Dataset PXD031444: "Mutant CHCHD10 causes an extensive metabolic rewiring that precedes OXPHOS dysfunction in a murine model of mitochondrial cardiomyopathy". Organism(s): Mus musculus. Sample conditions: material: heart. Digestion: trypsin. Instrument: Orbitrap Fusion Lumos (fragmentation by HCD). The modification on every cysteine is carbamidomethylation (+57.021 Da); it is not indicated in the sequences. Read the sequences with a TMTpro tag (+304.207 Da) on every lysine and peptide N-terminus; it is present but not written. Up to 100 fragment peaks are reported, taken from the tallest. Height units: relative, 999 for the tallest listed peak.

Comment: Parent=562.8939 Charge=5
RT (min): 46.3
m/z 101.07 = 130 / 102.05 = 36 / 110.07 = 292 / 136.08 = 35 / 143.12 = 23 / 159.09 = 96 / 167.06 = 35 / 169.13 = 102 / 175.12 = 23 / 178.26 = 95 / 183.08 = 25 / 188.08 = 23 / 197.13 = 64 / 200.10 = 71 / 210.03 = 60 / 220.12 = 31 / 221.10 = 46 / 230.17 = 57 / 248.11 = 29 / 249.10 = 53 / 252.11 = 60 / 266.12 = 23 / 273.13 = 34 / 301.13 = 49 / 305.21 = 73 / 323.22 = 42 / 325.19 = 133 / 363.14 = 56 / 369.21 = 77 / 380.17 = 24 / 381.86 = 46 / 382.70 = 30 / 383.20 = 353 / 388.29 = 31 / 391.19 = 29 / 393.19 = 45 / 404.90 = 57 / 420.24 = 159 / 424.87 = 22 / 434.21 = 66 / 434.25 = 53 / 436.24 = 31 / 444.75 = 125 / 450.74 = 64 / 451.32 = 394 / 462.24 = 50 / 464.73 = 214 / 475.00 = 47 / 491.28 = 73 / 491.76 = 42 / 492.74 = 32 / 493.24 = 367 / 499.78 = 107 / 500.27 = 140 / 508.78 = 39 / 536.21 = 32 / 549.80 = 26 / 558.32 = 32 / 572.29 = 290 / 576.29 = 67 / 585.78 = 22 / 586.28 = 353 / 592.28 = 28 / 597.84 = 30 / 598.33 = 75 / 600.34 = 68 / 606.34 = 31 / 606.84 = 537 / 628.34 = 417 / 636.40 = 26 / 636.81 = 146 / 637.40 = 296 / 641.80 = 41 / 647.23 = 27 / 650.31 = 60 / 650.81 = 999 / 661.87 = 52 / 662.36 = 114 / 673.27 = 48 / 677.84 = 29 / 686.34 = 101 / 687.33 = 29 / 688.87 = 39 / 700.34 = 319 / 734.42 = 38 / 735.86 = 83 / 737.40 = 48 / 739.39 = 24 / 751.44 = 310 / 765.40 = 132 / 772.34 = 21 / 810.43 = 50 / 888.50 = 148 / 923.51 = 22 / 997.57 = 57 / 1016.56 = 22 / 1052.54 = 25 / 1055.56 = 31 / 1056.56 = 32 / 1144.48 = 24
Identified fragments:
451.32	y(1) +K
637.40	y(2) +W
751.44	y(3) +N
888.50	y(4) +H
444.75	y(4)(2+)
1016.56	y(5) +Q
508.78	y(5)(2+)
558.32	y(6)(2+) +V
606.84	y(7)(2+) +P
404.90	y(7)(3+)
420.24	b(1) +D
491.28	b(2) +A
628.34	b(3) +H
765.40	b(4) +H
383.20	b(4)(2+)
464.73	b(5)(2+) +Y
493.24	b(6)(2+) +G
586.28	b(7)(2+) +W
391.19	b(7)(3+)
650.81	b(8)(2+) +E
434.21	b(8)(3+)
700.34	b(9)(2+) +V
735.86	b(10)(2+) +A
734.42	y(3)-NH3
436.24	y(4)-NH3(2+)
500.27	y(5)-NH3(2+)
549.80	y(6)-NH3(2+)
598.33	y(7)-NH3(2+)
662.36	y(8)-NH3(2+)
641.80	b(8)-H2O(2+)
600.34	a(3)
737.40	a(4)
169.13	int PV-CO
197.13	int PV
200.10	int AQ
252.11	int HN
266.12	int QH
273.13	int HY-CO
301.13	int HY
325.19	int QPV
380.17	int QHN
462.24	int PVQH
536.21	int YGWE
576.29	int PVQHN
101.07	imm. Q
102.05	imm. E
110.07	imm. H
136.08	imm. Y
159.09	imm. W
305.21	cleaved tag
Putative peptide: DAHHYGWEVAQPVQHNWK, firm, 99%
Modified residues: only the fixed ones; Formula: C117[13C]14H186N32[15N]4O33; Share of listed intensity explained: 75%; Backbone bonds with an ion: 17 of 17; Organism: Mus musculus; Residues the ladder does not order: none